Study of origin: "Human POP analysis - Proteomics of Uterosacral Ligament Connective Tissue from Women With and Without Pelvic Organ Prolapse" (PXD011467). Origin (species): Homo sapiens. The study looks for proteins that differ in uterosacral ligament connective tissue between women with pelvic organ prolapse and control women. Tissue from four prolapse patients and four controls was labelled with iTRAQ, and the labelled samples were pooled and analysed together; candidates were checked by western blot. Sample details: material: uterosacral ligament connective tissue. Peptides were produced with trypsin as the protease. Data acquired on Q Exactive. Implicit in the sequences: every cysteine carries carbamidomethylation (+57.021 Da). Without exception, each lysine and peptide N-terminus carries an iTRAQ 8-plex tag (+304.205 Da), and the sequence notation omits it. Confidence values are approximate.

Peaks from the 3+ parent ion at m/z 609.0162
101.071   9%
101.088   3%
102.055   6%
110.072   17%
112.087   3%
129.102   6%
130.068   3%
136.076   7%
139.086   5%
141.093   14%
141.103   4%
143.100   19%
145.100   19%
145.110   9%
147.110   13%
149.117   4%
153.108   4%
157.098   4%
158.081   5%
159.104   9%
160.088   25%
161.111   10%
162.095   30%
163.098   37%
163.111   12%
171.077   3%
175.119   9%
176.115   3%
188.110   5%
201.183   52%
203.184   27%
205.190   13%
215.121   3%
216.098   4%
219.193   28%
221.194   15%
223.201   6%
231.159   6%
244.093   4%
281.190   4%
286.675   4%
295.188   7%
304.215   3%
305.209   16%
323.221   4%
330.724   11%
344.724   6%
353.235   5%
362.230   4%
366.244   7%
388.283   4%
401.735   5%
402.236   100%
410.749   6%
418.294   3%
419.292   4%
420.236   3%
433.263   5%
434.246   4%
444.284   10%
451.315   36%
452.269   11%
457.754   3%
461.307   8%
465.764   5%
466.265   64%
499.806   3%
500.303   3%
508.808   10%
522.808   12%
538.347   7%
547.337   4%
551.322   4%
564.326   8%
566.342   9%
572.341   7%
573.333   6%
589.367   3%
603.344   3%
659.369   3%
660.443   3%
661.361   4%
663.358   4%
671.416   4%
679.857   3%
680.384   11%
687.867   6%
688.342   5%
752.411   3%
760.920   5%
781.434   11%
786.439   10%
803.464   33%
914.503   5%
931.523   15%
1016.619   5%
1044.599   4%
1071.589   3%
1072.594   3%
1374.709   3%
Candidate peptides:
  RQVDQLTNDK: 0.99
Intensity explained: 41% | Bond coverage: 9 of 9 | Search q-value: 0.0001 | Source protein: Vimentin (VIM, P08670)
Annotation: y1 = 451.315, y2 = 566.342, y3 = 680.384, y4 = 781.434, b1 = 461.307, b1^2 = 231.159, b2 = 589.367, b2^2 = 295.188, b3^2 = 344.724, b4 = 803.464, b4^2 = 402.236, b5 = 931.523, b5^2 = 466.265, b6 = 1044.599, b6^2 = 522.808, b7^2 = 573.333, b9 = 1374.709, b9^2 = 687.867, y3-NH3 = 663.358, b2-NH3 = 572.341, b2-NH3^2 = 286.675, b3-NH3 = 671.416, b4-NH3 = 786.439, b5-NH3 = 914.503, b5-NH3^2 = 457.754, b7-H2O^2 = 564.326, a3 = 660.443, precursor-NH3^3 = 603.344, Imm-Q = 101.071, Imm-R-NH3 = 112.087, cleaved tag = 305.209